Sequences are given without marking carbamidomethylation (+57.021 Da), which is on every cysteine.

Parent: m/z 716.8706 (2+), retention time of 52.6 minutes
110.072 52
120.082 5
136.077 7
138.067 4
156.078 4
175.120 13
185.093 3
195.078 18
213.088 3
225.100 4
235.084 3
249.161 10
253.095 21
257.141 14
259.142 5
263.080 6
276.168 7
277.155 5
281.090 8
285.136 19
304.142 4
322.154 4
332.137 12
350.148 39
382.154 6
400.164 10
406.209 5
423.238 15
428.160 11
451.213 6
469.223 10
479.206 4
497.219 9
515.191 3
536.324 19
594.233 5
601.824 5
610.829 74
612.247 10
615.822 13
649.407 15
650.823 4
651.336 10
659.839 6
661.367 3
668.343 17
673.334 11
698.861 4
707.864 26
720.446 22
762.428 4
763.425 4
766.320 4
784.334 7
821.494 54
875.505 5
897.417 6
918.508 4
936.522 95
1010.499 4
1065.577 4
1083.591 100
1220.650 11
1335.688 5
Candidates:
1) PDHFDTAILFTR | 0.99
Modified residues: none; Error: +8.4 ppm; Organism: Homo sapiens; Residues whose order the peaks leave open: none
Peak annotations:
175.12 y1
276.17 y2
423.24 y3
536.32 y4
649.41 y5
720.45 y6
821.49 y7
936.52 y8
1083.59 y9
1220.65 y10
610.83 y10^2+
1335.69 y11
668.34 y11^2+
213.09 b2
350.15 b3
497.22 b4
612.25 b5
784.33 b7
897.42 b8
1010.50 b9
259.14 y2-NH3
406.21 y3-NH3
918.51 y8-H2O
1065.58 y9-H2O
601.82 y10-H2O^2+
195.08 b2-H2O
332.14 b3-H2O
479.21 b4-H2O
594.23 b5-H2O
766.32 b7-H2O
185.09 a2
322.15 a3
469.22 a4
707.86 p-H2O^2+
225.10 internal DH-CO
253.10 internal DH
257.14 internal HF-CO
285.14 internal HF
400.16 internal DHF
515.19 internal DHFD
110.07 H immonium
120.08 F immonium

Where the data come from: Sample organism: Homo sapiens. Fragmentation: HCD.